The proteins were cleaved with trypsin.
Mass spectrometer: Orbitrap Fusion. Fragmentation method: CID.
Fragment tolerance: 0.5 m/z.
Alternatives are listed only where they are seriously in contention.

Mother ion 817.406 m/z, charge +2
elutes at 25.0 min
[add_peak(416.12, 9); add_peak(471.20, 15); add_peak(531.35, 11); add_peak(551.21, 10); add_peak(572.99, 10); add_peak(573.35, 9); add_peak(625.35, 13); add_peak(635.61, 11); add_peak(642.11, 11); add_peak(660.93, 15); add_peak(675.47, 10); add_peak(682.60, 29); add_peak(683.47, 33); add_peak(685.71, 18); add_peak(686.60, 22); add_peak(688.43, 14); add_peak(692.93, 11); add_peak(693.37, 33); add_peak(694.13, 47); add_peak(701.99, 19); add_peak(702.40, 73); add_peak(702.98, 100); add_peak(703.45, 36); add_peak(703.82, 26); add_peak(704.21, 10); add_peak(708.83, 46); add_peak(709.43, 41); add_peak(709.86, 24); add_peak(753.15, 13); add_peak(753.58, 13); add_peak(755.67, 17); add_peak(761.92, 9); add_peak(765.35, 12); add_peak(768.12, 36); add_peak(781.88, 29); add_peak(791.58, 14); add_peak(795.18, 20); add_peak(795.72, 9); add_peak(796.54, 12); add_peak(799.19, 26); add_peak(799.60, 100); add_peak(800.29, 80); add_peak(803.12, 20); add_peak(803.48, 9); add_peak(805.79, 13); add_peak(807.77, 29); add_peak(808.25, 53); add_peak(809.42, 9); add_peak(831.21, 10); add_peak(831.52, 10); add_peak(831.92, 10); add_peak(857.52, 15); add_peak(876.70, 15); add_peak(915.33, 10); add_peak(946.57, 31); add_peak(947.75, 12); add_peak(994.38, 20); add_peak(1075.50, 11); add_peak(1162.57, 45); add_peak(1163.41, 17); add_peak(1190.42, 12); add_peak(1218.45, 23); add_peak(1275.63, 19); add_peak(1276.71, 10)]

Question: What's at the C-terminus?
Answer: The residue is arginine (R).

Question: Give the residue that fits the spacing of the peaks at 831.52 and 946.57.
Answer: The spacing of 115.05 matches aspartate (D), whose residue mass is 115.03.

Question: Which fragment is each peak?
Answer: y3 or y7++ at 416.12 | y4 at 531.35 | b6 at 688.43 | y12++ at 702.40 | b7 at 803.48 | parent-H2O++ at 808.25 | y7 at 831.52 | y8 at 946.57 | y8 13C at 947.75 | y9 at 1075.50 | y10 at 1162.57 | y10 13C at 1163.41 | b11 at 1218.45 | y11 at 1275.63 | y11 13C at 1276.71

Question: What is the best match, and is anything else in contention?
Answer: TEKLSEDGENDKLR (confidence 99%)